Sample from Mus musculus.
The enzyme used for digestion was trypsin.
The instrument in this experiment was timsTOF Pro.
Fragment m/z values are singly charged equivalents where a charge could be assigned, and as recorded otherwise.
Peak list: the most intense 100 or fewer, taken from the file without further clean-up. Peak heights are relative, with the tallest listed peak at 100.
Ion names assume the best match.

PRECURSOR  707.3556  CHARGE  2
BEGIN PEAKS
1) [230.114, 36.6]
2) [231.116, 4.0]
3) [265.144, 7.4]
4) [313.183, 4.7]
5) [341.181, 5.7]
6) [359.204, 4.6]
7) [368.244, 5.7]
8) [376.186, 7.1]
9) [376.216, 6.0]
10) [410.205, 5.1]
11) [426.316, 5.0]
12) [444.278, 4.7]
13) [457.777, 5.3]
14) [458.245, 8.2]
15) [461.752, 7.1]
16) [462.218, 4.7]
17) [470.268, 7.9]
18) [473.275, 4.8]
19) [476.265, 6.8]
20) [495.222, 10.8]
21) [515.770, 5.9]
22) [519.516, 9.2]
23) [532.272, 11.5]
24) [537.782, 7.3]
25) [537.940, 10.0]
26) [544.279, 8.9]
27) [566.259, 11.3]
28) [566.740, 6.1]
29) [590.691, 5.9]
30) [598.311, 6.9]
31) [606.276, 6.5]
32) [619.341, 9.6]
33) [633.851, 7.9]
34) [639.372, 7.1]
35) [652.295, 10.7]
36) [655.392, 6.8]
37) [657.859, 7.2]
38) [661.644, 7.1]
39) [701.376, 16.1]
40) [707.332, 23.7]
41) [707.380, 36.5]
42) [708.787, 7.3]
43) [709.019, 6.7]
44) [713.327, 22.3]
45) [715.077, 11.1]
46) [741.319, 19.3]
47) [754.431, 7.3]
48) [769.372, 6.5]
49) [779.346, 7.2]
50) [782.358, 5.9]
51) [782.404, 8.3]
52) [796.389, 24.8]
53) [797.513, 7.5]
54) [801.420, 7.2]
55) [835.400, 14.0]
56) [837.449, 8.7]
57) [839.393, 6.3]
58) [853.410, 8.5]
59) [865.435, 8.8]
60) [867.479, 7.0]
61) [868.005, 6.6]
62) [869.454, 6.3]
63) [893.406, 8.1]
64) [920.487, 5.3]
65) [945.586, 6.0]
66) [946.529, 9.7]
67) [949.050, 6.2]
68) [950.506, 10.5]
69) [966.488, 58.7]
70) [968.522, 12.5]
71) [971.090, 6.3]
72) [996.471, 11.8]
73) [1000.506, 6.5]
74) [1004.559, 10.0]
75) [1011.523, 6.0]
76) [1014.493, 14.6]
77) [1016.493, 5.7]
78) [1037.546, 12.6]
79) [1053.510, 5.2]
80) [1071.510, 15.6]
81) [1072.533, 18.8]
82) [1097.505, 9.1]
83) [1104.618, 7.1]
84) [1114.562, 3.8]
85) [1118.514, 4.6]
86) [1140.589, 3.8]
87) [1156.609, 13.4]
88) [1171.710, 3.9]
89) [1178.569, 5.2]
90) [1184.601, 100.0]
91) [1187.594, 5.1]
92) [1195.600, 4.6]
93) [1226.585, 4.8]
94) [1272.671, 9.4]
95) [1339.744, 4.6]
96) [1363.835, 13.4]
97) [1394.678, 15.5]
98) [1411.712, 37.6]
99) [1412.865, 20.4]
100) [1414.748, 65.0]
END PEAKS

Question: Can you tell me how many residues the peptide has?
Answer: 12 residues long.

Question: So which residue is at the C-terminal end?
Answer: N, asparagine.

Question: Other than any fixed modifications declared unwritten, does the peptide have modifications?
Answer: Yes. Modification(s): hydroxyisobutyrylation on K8.

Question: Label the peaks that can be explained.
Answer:
230.11  y2
701.38  y6
1011.52  y8
1195.60  y10
598.31  y10++
566.26  b5
713.33  b6
1014.49  b8
1071.51  b9
1184.60  b10
1178.57  y10-NH3
782.36  b7-H2O
996.47  b8-H2O
1053.51  b9-H2O
1156.61  a10
495.22  internal FPSY
796.39  internal PSYFSK[hydroxyisobutyryl]
231.12  y2 iso1

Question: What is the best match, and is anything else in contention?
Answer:
1. AFPSYFSK[hydroxyisobutyryl]GIPN (90%)

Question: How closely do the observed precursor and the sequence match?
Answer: Referenced to the computed m/z of 707.3561, the error is -0.7 ppm.

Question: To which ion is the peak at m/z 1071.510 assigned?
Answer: The m/z 1071.510 peak is b9, meaning the first 9 residues (AFPSYFSKG), charge 1+.

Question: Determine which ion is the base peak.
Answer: The peak at m/z 1184.601 is the ion b10, which here means the first 10 residues (AFPSYFSKGI), charge 1+.

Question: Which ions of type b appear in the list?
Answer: b5, b6, b8, b9 and b10.